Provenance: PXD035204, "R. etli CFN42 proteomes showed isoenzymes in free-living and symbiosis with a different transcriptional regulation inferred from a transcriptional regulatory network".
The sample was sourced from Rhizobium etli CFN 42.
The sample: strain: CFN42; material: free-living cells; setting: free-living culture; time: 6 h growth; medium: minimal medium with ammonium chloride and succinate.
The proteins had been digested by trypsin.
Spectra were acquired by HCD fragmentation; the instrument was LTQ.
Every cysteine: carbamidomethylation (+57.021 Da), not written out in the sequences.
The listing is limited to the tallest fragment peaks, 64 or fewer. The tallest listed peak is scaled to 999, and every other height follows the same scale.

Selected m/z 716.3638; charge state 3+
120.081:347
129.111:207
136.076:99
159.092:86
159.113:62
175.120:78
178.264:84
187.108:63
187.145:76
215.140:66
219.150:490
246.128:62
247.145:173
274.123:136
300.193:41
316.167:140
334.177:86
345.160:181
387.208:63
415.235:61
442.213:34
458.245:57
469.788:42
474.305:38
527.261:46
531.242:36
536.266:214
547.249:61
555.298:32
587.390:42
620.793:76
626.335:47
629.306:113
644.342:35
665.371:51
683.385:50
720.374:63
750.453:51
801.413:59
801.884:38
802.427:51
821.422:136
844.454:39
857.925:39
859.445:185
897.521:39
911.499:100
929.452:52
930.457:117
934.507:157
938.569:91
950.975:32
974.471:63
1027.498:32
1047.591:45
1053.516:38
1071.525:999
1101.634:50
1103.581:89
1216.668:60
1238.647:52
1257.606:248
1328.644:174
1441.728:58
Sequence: FVSVLCLAWPDGHTELFR [0.99]
Modifications: only the fixed ones
Molecular formula: C100H147N25O26S
Monoisotopic mass: 2146.0670 Da
Error: +1.2 ppm
Matched intensity: 68%
Bond coverage: 12 of 17
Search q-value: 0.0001
From protein: dITP/XTP pyrophosphatase (RHE_CH00361, Q2KDA3)
Neutral mass: 2146.070 Da
Labelled peaks: 175.120 = y1 | 665.371 = y5 | 802.427 = y6 | 859.445 = y7 | 974.471 = y8 | 1071.525 = y9 | 536.266 = y9 2+ | 1257.606 = y10 | 629.306 = y10 2+ | 1328.644 = y11 | 1441.728 = y12 | 857.925 = y14 2+ | 950.975 = y16 2+ | 247.145 = b2 | 334.177 = b3 | 1053.516 = y9-H2O | 527.261 = y9-H2O 2+ | 620.793 = y10-NH3 2+ | 316.167 = b3-H2O | 415.235 = b4-H2O | 219.150 = a2 | 159.113 = internal VS-CO | 187.108 = internal VS | 246.128 = internal LC-CO | 274.123 = internal LC | 300.193 = internal SVL | 345.160 = internal CLA | 387.208 = internal LCL | 458.245 = internal LCLA | 531.242 = internal CLAW | 120.081 = imm F | 159.092 = imm W